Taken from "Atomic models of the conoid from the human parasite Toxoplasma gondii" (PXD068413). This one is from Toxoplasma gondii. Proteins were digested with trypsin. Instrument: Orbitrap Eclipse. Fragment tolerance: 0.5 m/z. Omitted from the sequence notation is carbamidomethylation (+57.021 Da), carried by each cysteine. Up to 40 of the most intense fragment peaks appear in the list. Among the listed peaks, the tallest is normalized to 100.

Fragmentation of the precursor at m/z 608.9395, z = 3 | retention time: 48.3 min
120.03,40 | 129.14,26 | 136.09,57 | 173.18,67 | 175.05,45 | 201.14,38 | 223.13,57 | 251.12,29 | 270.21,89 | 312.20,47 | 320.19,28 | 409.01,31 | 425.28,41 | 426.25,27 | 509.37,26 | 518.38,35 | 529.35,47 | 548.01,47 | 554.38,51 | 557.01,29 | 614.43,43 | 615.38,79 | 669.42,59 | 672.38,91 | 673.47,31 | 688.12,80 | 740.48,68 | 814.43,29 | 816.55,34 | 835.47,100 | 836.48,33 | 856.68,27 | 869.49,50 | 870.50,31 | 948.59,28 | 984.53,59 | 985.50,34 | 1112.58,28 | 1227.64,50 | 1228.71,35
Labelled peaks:
* 270.21 = b(3)-H2O
* 688.12 = y(11)++
* 740.48 = y(6)
* 173.18 = a(2)
* 669.42 = y(5)
* 984.53 = y(8)
* 136.09 = imm(Y)
* 554.38 = y(4)
* 869.49 = y(7)
* 1227.64 = y(10)
* 312.20 = y(2)
* 175.05 = y(1)
* 614.43 = y(10)++
* 425.28 = y(3)
* 120.03 = imm(F)
* 201.14 = b(2)
* 1228.71 = y(10) 13C
* 985.50 = y(8) 13C
* 870.50 = y(7) 13C
* 557.01 = y(9)++
* 1112.58 = y(9)
* 856.68 = y(14)++
Top candidate: LSSYFDQDEADEIHR, 0.99
Modifications: none | Molecular formula: C78H113N21O30 | Calculated mass: 1823.7962 Da | Precursor error: +0.2 ppm | Explained intensity: 58% | Backbone bonds with an ion: 13 of 14 | Protein: Bax inhibitor 1, related protein (TGME49_255895, S8F3E8) | Location: 477-491 | Precursor neutral mass: 1823.797 Da | Residues the ladder does not order: S3-Y4